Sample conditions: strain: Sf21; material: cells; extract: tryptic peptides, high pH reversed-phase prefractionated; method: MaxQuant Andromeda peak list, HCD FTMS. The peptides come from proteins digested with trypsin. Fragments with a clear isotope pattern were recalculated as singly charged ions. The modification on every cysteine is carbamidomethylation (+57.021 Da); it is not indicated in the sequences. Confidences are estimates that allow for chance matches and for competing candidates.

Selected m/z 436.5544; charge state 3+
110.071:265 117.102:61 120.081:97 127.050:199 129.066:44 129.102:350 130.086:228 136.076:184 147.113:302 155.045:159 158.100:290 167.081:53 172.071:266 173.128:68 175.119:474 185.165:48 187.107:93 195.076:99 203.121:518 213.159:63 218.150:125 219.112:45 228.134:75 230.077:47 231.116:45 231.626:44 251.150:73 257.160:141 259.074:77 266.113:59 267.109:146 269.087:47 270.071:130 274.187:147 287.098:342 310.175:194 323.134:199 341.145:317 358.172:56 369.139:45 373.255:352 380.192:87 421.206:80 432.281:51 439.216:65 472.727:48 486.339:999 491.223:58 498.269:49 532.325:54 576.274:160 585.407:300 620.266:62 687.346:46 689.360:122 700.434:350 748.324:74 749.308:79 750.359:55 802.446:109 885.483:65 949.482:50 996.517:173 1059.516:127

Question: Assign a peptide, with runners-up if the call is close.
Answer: MVQM[+15.9949]ILHEYK
Match probability: 99%

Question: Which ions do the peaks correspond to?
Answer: 203.121 (a2) | 129.102 (y1-H2O) | 147.113 (y1) | 110.071 (imm. H) | 130.086 (y1-NH3) | 310.175 (y2) | 136.076 (imm. Y) | 576.274 (y4) | 1059.516 (y8-H2O) | 689.360 (y5) | 802.446 (y6) | 380.192 (int. LHE) | 421.206 (y3-H2O) | 885.483 (y7-CH4SO) | 439.216 (y3) | 491.223 (b8-NH3^2) | 949.482 (y7) | 231.116 (b2)

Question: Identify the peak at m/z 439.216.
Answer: The annotation at m/z 439.216 is y3, which stands for the last 3 residues (EYK), charge 1+.

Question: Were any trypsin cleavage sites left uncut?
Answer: No missed cleavages.

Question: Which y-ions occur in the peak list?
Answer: y1, y2, y3, y4, y5, y6 and y7.